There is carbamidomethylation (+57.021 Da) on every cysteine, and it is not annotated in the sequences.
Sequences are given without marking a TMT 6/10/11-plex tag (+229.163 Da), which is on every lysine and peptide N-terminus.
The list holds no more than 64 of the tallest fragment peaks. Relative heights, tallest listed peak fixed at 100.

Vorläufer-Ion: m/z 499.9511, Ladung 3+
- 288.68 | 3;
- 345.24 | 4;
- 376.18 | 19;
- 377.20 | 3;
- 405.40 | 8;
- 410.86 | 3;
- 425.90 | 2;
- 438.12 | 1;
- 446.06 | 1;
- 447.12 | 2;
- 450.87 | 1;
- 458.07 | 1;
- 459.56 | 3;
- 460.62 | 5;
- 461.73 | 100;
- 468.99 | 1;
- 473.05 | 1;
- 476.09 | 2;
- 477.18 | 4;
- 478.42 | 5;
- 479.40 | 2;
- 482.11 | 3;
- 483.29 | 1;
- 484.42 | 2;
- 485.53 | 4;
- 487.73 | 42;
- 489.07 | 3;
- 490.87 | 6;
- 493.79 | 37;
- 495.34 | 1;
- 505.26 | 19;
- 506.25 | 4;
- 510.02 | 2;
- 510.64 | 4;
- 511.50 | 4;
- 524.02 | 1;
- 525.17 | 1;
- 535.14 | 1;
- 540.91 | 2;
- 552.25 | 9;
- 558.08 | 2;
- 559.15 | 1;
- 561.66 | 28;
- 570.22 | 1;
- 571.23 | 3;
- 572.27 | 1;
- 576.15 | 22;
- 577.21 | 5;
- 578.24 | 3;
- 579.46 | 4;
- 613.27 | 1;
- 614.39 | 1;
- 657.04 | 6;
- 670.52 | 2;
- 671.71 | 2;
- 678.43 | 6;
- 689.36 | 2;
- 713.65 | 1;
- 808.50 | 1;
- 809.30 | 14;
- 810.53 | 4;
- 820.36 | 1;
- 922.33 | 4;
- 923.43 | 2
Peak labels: y1 (376.18) | y2 (505.26) | y3 (576.15) | y5++ (410.86) | b4 (678.43) | b5 (809.30) | b6 (922.33) | b6++ (461.73) | b8++ (561.66) | precursor-H2O+++ (493.79) | y1 isotope (377.20) | y2 isotope (506.25) | b6 isotope (923.43)
Assignment: DAYVMIAEK (confidence 0.99)
Modified residues: only the fixed ones | Molecular formula: C62[13C]8H114N12[15N]2O19S | Precursor error: +0.0 ppm | Intensity explained: 59% | Precursor neutral mass: 1496.831 Da | Residues whose order the peaks leave open: D1-V4

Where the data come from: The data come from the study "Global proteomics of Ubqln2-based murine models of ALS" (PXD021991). Organisms in this study: Homo sapiens and Mus musculus. Sample details: material: hippocampus; tmt channels: Ubqln2 knockout and wild type littermates mixed; method: TMT10-plex SPS-MS3, Orbitrap Fusion; fraction: 6. The proteins underwent trypsin digestion. Ion dissociation was performed by CID. Fragments were measured at unit resolution, so match them within 0.5 m/z.